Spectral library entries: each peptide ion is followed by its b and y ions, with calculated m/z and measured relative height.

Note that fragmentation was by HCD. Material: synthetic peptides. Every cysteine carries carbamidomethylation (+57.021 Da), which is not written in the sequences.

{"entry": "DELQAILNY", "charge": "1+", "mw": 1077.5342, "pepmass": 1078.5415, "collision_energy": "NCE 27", "peaks": [[245.077,70,"b_2"],[296.124,60,"y_2"],[358.161,110,"b_3"],[409.208,20,"y_3"],[486.219,180,"b_4"],[522.292,40,"y_4"],[557.257,1000,"b_5"],[593.329,50,"y_5"],[670.341,770,"b_6"],[721.388,30,"y_6"],[783.425,270,"b_7"],[834.472,10,"y_7"],[897.468,50,"b_8"]]}

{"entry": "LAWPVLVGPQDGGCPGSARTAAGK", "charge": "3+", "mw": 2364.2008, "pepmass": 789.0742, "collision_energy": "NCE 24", "peaks": [[185.128,50,"b_2"],[371.208,170,"b_3"],[458.254,30,"y_10^2"],[468.261,30,"b_4"],[567.329,40,"b_5"],[595.291,40,"y_13^2"],[680.413,50,"b_6"],[765.360,180,"y_16^2"],[779.481,60,"b_7"],[793.871,520,"y_17^2"],[843.405,270,"y_18^2"],[899.947,160,"y_19^2"],[915.501,40,"y_10"],[949.481,110,"y_20^2"],[998.007,1000,"y_21^2"],[1091.047,30,"y_22^2"],[1126.566,10,"y_23^2"],[1189.574,30,"y_13"]]}

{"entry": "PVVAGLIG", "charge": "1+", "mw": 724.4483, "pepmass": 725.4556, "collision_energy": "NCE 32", "peaks": [[189.123,110,"y_2"],[197.128,870,"b_2"],[296.197,850,"b_3"],[302.207,20,"y_3"],[367.234,320,"b_4"],[424.255,730,"b_5"],[430.266,40,"y_5"],[529.334,20,"y_6"],[537.340,1000,"b_6"],[650.424,150,"b_7"]]}

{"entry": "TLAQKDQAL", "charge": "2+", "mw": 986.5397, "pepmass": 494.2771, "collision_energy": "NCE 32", "peaks": [[132.102,240,"y_1"],[203.139,120,"y_2"],[215.139,780,"b_2"],[286.176,80,"b_3"],[331.198,30,"y_3"],[351.693,20,"y_6^2"],[387.211,10,"y_7^2"],[393.211,20,"b_7^2"],[414.235,30,"b_4"],[428.730,20,"b_8^2"],[446.225,20,"y_4"],[574.320,440,"y_5"],[657.357,60,"b_6"],[702.378,170,"y_6"],[773.415,1000,"y_7"],[785.415,80,"b_7"],[856.452,60,"b_8"],[886.499,30,"y_8"]]}

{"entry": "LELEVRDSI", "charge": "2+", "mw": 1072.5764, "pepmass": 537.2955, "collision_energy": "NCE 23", "peaks": [[132.102,30,"y_1"],[219.134,30,"y_2"],[243.134,840,"b_2"],[356.218,100,"b_3"],[416.232,160,"y_7^2"],[428.232,10,"b_7^2"],[471.748,80,"b_8^2"],[480.753,30,"y_8^2"],[485.261,60,"b_4"],[490.262,100,"y_4"],[584.329,20,"b_5"],[589.330,220,"y_5"],[718.373,330,"y_6"],[740.430,30,"b_6"],[831.457,1000,"y_7"],[855.457,20,"b_7"],[942.489,70,"b_8"],[960.500,140,"y_8"]]}

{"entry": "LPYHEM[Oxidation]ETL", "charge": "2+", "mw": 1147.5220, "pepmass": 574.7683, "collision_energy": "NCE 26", "peaks": [[132.102,270,"y_1"],[211.144,70,"b_2"],[233.150,400,"y_2"],[362.192,30,"y_3"],[374.207,20,"b_3"],[394.176,90,"b_6^2"],[458.697,310,"b_7^2"],[509.228,1000,"y_4"],[511.266,80,"b_4"],[518.226,320,"y_8^2"],[640.309,80,"b_5"],[775.329,50,"y_6"],[787.344,160,"b_6"],[916.387,570,"b_7"],[938.392,110,"y_7"],[1017.435,420,"b_8"],[1035.445,300,"y_8"]]}

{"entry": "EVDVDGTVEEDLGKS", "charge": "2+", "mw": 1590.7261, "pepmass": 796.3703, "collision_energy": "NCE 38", "peaks": [[229.118,1000,"b_2"],[234.145,619,"y_2"],[291.166,881,"y_3"],[344.145,857,"b_3"],[404.250,762,"y_4"],[519.277,548,"y_5"],[648.320,405,"y_6"],[716.310,95,"b_7"],[777.362,428,"y_7"],[876.431,238,"y_8"],[977.479,71,"y_9"],[1034.500,286,"y_10"],[1149.527,357,"y_11"],[1248.595,71,"y_12"],[1363.622,119,"y_13"]]}

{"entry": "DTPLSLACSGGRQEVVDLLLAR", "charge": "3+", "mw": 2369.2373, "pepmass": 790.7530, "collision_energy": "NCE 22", "peaks": [[217.082,235,"b_2"],[246.156,118,"y_2"],[314.135,118,"b_3"],[359.240,118,"y_3"],[427.219,176,"b_4"],[472.324,118,"y_4"],[514.251,118,"b_5"],[585.408,59,"y_5"],[627.335,118,"b_6"],[672.322,59,"b_13^2"],[684.902,118,"y_12^2"],[698.372,118,"b_7"],[700.435,176,"y_6"],[713.412,353,"y_13^2"],[736.844,294,"b_14^2"],[756.928,176,"y_14^2"],[786.378,294,"b_15^2"],[799.504,294,"y_7"],[836.944,588,"y_15^2"],[872.462,941,"y_16^2"],[893.425,59,"b_17^2"],[898.572,235,"y_8"],[929.004,530,"y_17^2"],[949.967,118,"b_18^2"],[972.520,1000,"y_18^2"],[1006.510,118,"b_19^2"],[1029.062,235,"y_19^2"],[1063.052,59,"b_20^2"],[1077.589,824,"y_20^2"]]}

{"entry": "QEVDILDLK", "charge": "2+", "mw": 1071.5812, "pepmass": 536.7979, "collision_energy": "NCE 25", "peaks": [[147.113,298,"y_1"],[258.108,193,"b_2"],[260.197,684,"y_2"],[357.177,88,"b_3"],[375.224,404,"y_3"],[408.247,351,"y_7^2"],[472.204,35,"b_4"],[488.308,825,"y_4"],[585.288,35,"b_5"],[601.392,386,"y_5"],[698.372,35,"b_6"],[716.419,1000,"y_6"],[813.399,123,"b_7"],[815.487,684,"y_7"],[944.530,88,"y_8"]]}

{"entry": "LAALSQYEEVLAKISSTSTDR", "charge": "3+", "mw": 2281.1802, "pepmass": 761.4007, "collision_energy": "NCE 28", "peaks": [[175.119,50,"y_1"],[185.128,430,"b_2"],[256.166,510,"b_3"],[369.250,60,"b_4"],[456.282,20,"b_5"],[478.226,30,"y_4"],[497.762,30,"y_9^2"],[533.280,40,"y_10^2"],[579.273,30,"y_5"],[584.340,20,"b_6"],[589.822,30,"y_11^2"],[639.357,40,"y_12^2"],[666.305,60,"y_6"],[703.878,50,"y_13^2"],[753.337,200,"y_7"],[768.399,120,"y_14^2"],[849.931,320,"y_15^2"],[866.421,160,"y_8"],[913.960,200,"y_16^2"],[957.476,1000,"y_17^2"],[994.516,110,"y_9"],[1005.489,30,"b_9"],[1014.018,300,"y_18^2"],[1049.537,400,"y_19^2"],[1065.553,110,"y_10"],[1085.055,110,"y_20^2"],[1104.557,20,"b_10"],[1178.638,80,"y_11"],[1277.706,30,"y_12"],[1406.749,30,"y_13"],[1535.791,10,"y_14"]]}

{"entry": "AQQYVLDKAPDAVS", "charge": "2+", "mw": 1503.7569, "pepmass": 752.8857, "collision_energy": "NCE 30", "peaks": [[106.050,20,"y_1"],[200.103,1000,"b_2"],[205.118,200,"y_2"],[328.162,890,"b_3"],[488.235,480,"y_5"],[491.225,470,"b_4"],[559.272,150,"y_6"],[590.293,300,"b_5"],[615.312,200,"b_11^2"],[650.830,110,"b_12^2"],[687.367,270,"y_7"],[703.377,130,"b_6"],[802.394,410,"y_8"],[915.478,610,"y_9"],[946.499,60,"b_8"],[1014.547,380,"y_10"],[1017.536,500,"b_9"],[1177.610,310,"y_11"],[1229.616,100,"b_11"],[1300.653,280,"b_12"],[1305.668,130,"y_12"]]}

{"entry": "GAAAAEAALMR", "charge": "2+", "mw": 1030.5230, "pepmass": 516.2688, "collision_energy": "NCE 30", "peaks": [[129.066,200,"b_2"],[175.119,130,"y_1"],[200.103,590,"b_3"],[271.140,300,"b_4"],[306.159,100,"y_2"],[342.177,110,"b_5"],[381.202,40,"y_7^2"],[416.721,20,"y_8^2"],[419.243,120,"y_3"],[452.239,20,"y_9^2"],[471.220,50,"b_6"],[490.281,280,"y_4"],[542.257,20,"b_7"],[561.318,570,"y_5"],[690.360,720,"y_6"],[761.397,1000,"y_7"],[832.435,430,"y_8"],[903.472,140,"y_9"]]}

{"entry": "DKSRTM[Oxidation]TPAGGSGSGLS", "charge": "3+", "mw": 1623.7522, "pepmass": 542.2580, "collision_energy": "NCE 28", "peaks": [[106.050,210,"y_1"],[219.134,40,"y_2"],[418.700,20,"b_7^2"],[502.745,30,"b_9^2"],[531.256,20,"b_10^2"],[559.767,50,"b_11^2"],[603.283,60,"b_12^2"],[631.793,80,"b_13^2"],[675.309,90,"b_14^2"],[703.820,1000,"b_15^2"],[760.362,230,"b_16^2"],[836.393,10,"b_7"]]}